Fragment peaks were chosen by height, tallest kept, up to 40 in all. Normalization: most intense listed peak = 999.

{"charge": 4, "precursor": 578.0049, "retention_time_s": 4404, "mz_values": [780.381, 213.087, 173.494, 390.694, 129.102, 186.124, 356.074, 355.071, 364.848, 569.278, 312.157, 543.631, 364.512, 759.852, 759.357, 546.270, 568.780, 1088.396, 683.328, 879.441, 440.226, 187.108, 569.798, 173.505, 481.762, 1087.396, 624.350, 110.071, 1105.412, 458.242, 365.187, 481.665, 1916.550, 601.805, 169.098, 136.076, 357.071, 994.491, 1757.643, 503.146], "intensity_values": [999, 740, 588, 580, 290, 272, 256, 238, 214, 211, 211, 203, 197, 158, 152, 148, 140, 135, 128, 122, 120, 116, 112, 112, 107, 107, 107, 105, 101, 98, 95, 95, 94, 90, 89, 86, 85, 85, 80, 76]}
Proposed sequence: EDETKPEDC(cm)IPDVPGNEHAR, 90%
Mods: carboxymethylation on C9
Theoretical neutral mass: 2307.9914 Da
Error: -0.4 ppm
Matched intensity: 42%
Bonds covered: 6 of 19
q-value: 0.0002
Protein match: Retinitis pigmentosa 9 protein (RP9, Q8TA86)
Neutral mass: 2307.990 Da
Order taken from the database: E1-C9, G15-R20
What each peak is: {"683.328": "y6", "780.381": "y7", "390.694": "y7++", "879.441": "y8", "440.226": "y8++", "994.491": "y9", "546.270": "y10++", "364.512": "y10+++", "1105.412": "b9", "1087.396": "b9-H2O", "1088.396": "b9-NH3", "312.157": "int(PDV)", "503.146": "int(PEDC(cm))", "110.071": "imm. H", "364.848": "y10+++ M+1"}

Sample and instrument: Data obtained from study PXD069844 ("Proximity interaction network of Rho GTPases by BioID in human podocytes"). Origin (species): Homo sapiens. The peptides result from digestion with trypsin. Measurements were performed with Orbitrap Fusion as the instrument.